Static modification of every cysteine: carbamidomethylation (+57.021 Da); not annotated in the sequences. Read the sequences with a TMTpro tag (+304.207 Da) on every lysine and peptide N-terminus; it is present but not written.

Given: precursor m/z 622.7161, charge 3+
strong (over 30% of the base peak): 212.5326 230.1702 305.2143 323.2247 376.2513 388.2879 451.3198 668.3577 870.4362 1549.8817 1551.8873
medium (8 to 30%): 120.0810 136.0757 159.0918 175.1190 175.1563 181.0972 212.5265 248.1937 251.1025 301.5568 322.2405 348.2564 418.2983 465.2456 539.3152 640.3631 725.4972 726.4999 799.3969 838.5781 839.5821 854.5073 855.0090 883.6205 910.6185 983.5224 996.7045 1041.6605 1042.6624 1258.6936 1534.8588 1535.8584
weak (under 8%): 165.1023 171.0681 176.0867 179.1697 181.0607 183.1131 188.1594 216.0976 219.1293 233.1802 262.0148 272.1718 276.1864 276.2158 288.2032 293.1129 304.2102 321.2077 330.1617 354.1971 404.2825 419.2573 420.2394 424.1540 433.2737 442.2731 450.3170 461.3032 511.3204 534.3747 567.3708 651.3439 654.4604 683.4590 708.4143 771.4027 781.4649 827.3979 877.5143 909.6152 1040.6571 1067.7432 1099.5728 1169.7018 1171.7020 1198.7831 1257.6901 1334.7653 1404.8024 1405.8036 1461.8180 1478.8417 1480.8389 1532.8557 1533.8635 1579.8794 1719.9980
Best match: AYEMALKK
Certainty: 0.99
Next best: none
Formula: C67[13C]21H147N13[15N]6O21S
Calculated monoisotopic mass: 1865.1266 Da
Precursor error: -0.1 ppm
Share of listed intensity explained: 34%
Cleavages seen: 7 of 7
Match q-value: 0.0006
Residues the ladder does not order: none
Matched peaks: {"imm. Y": 136.0757, "intact tag": 305.2143, "a1": 348.2564, "b1": 376.2513, "internal YEM": 424.1540, "y1": 451.3198, "a2": 511.3204, "y4²⁺": 534.3747, "b2": 539.3152, "a3": 640.3631, "b3": 668.3577, "b7²⁺": 708.4143, "a4": 771.4027, "b4": 799.3969, "b5": 870.4362, "y2": 883.6205, "b6": 983.5224, "y3": 996.7045, "y4": 1067.7432, "y5": 1198.7831}

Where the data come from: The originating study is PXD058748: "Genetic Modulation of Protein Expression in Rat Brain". The specimen is from Rattus norvegicus. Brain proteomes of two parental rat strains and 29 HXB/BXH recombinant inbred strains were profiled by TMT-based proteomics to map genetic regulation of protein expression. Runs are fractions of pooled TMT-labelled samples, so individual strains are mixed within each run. The sample: material: whole brain. Digestion was done with trypsin. Acquisition: HCD on Orbitrap Fusion.